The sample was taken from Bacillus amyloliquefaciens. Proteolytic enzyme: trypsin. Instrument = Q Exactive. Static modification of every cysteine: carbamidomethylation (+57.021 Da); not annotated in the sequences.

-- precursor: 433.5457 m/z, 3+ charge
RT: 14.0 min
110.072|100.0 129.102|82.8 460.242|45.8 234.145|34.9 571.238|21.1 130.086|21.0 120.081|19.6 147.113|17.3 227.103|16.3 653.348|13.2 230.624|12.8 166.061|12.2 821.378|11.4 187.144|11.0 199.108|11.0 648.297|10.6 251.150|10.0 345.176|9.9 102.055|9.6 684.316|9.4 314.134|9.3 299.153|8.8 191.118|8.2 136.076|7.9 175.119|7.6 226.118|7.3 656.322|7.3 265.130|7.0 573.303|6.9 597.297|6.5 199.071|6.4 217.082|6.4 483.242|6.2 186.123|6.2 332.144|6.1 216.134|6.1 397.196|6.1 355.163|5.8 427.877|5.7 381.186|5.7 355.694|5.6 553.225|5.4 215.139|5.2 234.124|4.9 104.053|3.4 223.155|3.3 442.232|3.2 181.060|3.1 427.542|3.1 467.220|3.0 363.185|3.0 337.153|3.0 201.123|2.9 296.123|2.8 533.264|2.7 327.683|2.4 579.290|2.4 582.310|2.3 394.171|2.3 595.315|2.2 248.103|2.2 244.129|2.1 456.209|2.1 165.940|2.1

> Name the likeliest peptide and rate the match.
EDKTDIHPESK
Estimated probability: 0.99
Close rivals: n/a

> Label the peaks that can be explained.
y1 147.11
y2 234.15
y3 363.19
y4 460.24
y4²⁺ 230.62
y5 597.30
y5²⁺ 299.15
y6²⁺ 355.69
y1-H2O 129.10
y1-NH3 130.09
y2-H2O 216.13
y4-H2O 442.23
y5-H2O 579.29
b3-H2O 355.16
b4-H2O 456.21
b5-H2O 571.24
b6-H2O 684.32
b7-H2O 821.38
a1 102.06
a2 217.08
a3 345.18
p-H2O³⁺ 427.54
p-NH3³⁺ 427.88
int(PE-CO) 199.11
int(IH-CO) 223.16
int(PE) 227.10
int(DK) 244.13
int(IH) 251.15
int(PES-H2O) 296.12
int(PES) 314.13
Imm-H 110.07

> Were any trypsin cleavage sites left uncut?
The number of missed sites is 1: after K3.

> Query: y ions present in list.
y1, y2, y3, y4, y5 and y6.